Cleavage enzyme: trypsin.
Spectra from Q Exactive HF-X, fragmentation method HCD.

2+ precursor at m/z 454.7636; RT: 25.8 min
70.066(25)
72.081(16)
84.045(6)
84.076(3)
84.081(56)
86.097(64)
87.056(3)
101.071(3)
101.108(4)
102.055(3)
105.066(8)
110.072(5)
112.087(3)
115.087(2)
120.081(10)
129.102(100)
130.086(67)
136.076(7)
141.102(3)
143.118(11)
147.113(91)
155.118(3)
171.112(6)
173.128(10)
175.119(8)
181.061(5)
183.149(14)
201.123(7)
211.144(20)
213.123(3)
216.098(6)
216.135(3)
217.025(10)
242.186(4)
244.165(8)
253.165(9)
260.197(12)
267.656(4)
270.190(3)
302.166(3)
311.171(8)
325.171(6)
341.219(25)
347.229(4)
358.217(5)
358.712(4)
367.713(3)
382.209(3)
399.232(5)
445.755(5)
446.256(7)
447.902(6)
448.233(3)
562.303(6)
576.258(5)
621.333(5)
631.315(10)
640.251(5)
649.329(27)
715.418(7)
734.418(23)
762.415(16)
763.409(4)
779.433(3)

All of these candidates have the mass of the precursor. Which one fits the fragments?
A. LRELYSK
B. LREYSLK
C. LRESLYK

Option: B; peptide: LREYSLK.

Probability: 0.95
Assigned peaks:
129.102: y1-H2O
147.113: y1
130.086: y1-NH3
86.097: L/I immonium
84.081: K-NH3 immonium
649.329: b5
734.418: a6
762.415: b6
260.197: y2
173.128: int SL-CO
631.315: b5-H2O
253.165: b2-NH3
446.256: precursor-NH3++
201.123: int SL
136.076: Y immonium
562.303: b4
84.045: E-H2O immonium
325.171: b5++
621.333: a5
445.755: precursor-H2O++
399.232: b3
347.229: y3
101.108: K immonium
242.186: y2-H2O
102.055: E immonium
382.209: b3-NH3
270.190: b2
112.087: R-NH3 immonium